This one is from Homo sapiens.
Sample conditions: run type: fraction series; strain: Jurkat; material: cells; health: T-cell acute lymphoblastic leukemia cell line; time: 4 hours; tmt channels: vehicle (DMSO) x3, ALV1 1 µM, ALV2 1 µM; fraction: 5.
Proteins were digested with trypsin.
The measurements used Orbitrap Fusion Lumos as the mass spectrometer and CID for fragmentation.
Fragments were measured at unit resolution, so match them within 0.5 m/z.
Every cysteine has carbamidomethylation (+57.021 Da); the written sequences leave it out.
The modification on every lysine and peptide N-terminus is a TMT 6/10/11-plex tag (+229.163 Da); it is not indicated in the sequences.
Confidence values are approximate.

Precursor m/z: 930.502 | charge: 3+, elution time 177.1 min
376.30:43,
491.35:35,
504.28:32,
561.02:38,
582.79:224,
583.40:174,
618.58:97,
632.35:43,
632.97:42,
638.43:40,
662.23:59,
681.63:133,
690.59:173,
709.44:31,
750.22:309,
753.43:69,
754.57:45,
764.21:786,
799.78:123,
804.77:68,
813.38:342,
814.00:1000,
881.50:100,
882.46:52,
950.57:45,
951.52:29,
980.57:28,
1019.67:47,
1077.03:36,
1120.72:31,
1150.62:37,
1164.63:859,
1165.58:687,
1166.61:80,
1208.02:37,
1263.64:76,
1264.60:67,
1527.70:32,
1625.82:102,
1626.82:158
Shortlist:
- HTLQLQGLDSGFVPSVQDFDK: 0.99
Modifications: only the fixed ones
Formula: C120[13C]8H199N29[15N]2O38
Monoisotopic mass: 2788.4801 Da
Matched intensity: 66%
Cleavages seen: 14 of 20
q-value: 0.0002
From protein: Oxysterol-binding protein-related protein 9 (OSBPL9, Q96SU4)
Protein's organism: Homo sapiens
Precursor neutral mass: 2788.484 Da
Stretches of unproven order: H1-Q4, L5-Q6, S10-G11, P14-S15
Peak assignments:
  376.30 y_1+
  491.35 y_2+
  638.43 y_3+
  753.43 y_4+
  881.50 y_5+
  980.57 y_6+
  1164.63 y_8+
  582.79 y_8++
  1263.64 y_9+
  632.35 y_9++
  709.44 b_4+
  950.57 b_6+
  504.28 b_7++
  1120.72 b_8+
  561.02 b_8++
  618.58 b_9++
  690.59 b_11++
  764.21 b_12++
  1625.82 b_13+
  813.38 b_13++
  1077.03 b_18++
  681.63 b_11-H2O++
  882.46 y_5+ iso1
  951.52 b_6+ iso1
  1165.58 y_8+ iso1
  1264.60 y_9+ iso1